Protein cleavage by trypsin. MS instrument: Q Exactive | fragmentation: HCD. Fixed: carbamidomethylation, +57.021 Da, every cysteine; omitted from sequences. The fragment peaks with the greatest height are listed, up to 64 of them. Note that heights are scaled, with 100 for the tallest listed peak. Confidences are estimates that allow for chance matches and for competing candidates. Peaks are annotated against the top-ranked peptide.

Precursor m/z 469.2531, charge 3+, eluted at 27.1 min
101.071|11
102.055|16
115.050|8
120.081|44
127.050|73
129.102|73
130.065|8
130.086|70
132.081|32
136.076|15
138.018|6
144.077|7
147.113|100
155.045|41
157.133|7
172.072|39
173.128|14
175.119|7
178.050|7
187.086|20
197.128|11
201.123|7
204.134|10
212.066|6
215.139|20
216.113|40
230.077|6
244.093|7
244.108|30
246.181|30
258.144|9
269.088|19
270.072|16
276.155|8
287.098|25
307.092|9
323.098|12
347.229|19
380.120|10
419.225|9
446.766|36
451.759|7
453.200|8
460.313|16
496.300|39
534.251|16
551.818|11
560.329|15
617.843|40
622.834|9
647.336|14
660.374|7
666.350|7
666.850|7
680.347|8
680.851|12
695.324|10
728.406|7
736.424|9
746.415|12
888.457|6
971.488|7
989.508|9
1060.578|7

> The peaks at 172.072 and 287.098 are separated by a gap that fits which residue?
The gap comes to 115.026. The residue that fits is aspartate (D), residue mass 115.027.

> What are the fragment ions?
imm(Q): 101.071
imm(E): 102.055
imm(F): 120.081
y1-H2O: 129.102
y1-NH3: 130.086
a2: 144.077
y1: 147.113
b2-NH3: 155.045
b2: 172.072
internal TV-CO: 173.128
internal LT-H2O: 197.128
internal TV: 201.123
internal LT: 215.139
internal ND: 230.077
internal DQ: 244.093
y2: 246.181
b3-H2O: 269.088
b3-NH3: 270.072
b3: 287.098
y3: 347.229
y7(2+): 446.766
y4: 460.313
y8(2+): 496.300
y9-NH3(2+): 551.818
y9(2+): 560.329
y10(2+): 617.843
y11-NH3(2+): 666.350
y11-NH3(2+) iso1: 666.850
y6: 736.424

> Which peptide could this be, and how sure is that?
GNDQVRFELTVK (99%)